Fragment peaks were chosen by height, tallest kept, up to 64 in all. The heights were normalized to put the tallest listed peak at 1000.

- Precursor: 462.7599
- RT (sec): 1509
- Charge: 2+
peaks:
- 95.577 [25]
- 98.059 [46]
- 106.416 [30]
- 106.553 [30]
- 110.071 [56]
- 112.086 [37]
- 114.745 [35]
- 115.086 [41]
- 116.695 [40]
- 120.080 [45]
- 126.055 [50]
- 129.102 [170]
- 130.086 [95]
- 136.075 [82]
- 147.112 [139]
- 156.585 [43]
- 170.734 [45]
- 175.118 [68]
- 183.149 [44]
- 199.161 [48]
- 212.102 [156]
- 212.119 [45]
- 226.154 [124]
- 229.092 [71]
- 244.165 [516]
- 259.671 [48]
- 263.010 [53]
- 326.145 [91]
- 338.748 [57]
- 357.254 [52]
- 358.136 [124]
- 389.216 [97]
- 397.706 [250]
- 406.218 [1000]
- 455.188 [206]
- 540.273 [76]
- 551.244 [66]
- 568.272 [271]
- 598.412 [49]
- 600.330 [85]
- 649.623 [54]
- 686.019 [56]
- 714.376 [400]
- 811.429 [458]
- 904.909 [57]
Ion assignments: [(147.112, "y1 +K"), (244.165, "y2 +P"), (600.330, "y5 +NEL"), (714.376, "y6 +N"), (811.429, "y7 +P"), (406.218, "y7++"), (568.272, "b5"), (129.102, "y1-H2O"), (130.086, "y1-NH3"), (226.154, "y2-H2O"), (397.706, "y7-NH3++"), (551.244, "b5-NH3"), (183.149, "a2"), (540.273, "a5"), (212.102, "int PN"), (229.092, "int NN"), (326.145, "int PNN"), (358.136, "int NNE"), (455.188, "int PNNE")]
Likeliest peptide: IPNNELPK
Match probability: 99%
Alternatives: none found
Modifications: none; Elemental formula: C41H69N11O13; Precursor mass error: -2.6 ppm; Intensity explained: 77%; Bond coverage: 6 of 7; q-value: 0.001; From protein: Candidate alpha-glycosyltransferase Glycosyltransferase family 4 (Fjoh_0308, A5FN77); Organism: Flavobacterium johnsoniae; Precursor neutral mass: 923.505 Da; Residues the ladder does not order: N4-E5

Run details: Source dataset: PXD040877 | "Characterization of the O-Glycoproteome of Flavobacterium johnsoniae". Sample from Flavobacterium johnsoniae UW101. Cells fractionated into membrane, soluble and culture fluid; SDS-PAGE, 12 gel bands excised, in-gel trypsin digestion; label-free LC-MS/MS on Orbitrap Fusion Lumos. Conditions of this sample: strain: UW101; extract: SDS-PAGE gel bands, trypsin digest. Enzymatic digestion was performed using trypsin. Instrument used: Orbitrap Fusion Lumos.